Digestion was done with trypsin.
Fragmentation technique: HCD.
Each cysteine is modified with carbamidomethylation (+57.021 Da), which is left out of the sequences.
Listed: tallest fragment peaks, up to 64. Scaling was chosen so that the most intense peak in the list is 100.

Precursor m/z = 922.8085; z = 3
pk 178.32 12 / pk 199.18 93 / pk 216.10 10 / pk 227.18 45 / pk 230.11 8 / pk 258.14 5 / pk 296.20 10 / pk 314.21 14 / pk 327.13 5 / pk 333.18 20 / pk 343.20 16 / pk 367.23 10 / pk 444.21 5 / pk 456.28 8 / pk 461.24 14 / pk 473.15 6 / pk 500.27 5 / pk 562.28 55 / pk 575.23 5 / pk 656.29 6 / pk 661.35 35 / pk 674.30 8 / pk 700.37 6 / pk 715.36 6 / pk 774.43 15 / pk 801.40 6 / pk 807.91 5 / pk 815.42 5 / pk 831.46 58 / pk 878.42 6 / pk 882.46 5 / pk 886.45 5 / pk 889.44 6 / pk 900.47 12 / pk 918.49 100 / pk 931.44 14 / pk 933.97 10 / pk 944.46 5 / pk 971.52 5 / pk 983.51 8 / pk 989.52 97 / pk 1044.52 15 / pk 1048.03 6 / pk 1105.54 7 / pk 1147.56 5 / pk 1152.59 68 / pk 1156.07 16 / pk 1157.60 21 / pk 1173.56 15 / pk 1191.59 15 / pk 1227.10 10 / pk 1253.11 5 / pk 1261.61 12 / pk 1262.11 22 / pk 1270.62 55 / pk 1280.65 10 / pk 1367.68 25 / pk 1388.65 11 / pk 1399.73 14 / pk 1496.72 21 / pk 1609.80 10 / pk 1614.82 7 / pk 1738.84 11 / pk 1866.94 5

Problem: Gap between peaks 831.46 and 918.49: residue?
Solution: Here the gap is 87.03, a match for serine (S) with its residue mass of 87.03.

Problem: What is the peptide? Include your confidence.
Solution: IISAATDEVKEIESQYASGLVTQGEK (confidence 99%)

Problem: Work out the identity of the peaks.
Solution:
199.18	a2
216.10	int. SQ
227.18	b2
230.11	int. TQ
258.14	y2-H2O
296.20	b3-H2O
314.21	b3
333.18	y3
343.20	int. ISAA
367.23	b4-H2O
444.21	y4-NH3
456.28	b5
461.24	y4
500.27	int. KEIE
562.28	y5
661.35	y6
700.37	b13(2+)
774.43	y7
801.40	b8
807.91	b15(2+)
831.46	y8
882.46	b9-H2O
889.44	b16(2+)
900.47	b9
918.49	y9
933.97	y17(2+)
971.52	y10-H2O
983.51	y18(2+)
989.52	y10
1044.52	b20-H2O(2+)
1048.03	y19(2+)
1105.54	y20(2+)
1147.56	y21-NH3(2+)
1152.59	y11
1156.07	y21(2+)
1157.60	b11
1191.59	y22(2+)
1227.10	y23(2+)
1261.61	y24-H2O(2+)
1262.11	y24-NH3(2+)
1270.62	y24(2+)
1280.65	y12
1367.68	y13
1399.73	b13
1496.72	y14
1609.80	y15
1614.82	b15
1738.84	y16
1866.94	y17

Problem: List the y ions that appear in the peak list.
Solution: y3, y4, y5, y6, y7, y8, y9, y10, y11, y12, y13, y14, y15, y16, y17, y18, y19, y20, y21, y22, y23 and y24.